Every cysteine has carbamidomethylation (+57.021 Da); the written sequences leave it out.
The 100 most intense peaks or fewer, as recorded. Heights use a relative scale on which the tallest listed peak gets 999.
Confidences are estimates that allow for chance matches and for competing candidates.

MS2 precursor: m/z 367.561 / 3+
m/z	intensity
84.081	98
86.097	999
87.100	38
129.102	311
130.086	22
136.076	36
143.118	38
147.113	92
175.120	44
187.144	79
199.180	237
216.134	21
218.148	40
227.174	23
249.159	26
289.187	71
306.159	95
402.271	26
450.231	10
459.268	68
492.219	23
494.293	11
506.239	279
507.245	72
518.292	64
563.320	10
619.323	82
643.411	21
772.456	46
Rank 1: LSKEIQIAAK
P(correct): 99%
PTMs: none
Molecular formula: C49H89N13O15
Monoisotopic mass: 1099.6601 Da
Cleavages seen: 7 of 9
Precursor neutral mass: 1099.661 Da
Annotated peaks: 147.113 y1 | 218.148 y2 | 289.187 y3 | 402.271 y4 | 643.411 y6 | 772.456 y7 | 494.293 y9²⁺ | 129.102 y1-H2O | 130.086 y1-NH3 | 216.134 int(SK) | 84.081 Imm-K-NH3 | 86.097 Imm-L/I | 87.100 Imm-L/I 13C

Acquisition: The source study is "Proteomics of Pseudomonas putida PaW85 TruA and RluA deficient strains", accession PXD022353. This sample is of Pseudomonas putida KT2440 origin. Recorded for this sample: strain: PaW85 (KT2440 isogenic); material: whole cells; genotype: wild type; medium: M9 glucose + casamino acids; time: mid-log phase. Digestion of the proteins employed trypsin. Data were collected on LTQ Orbitrap XL.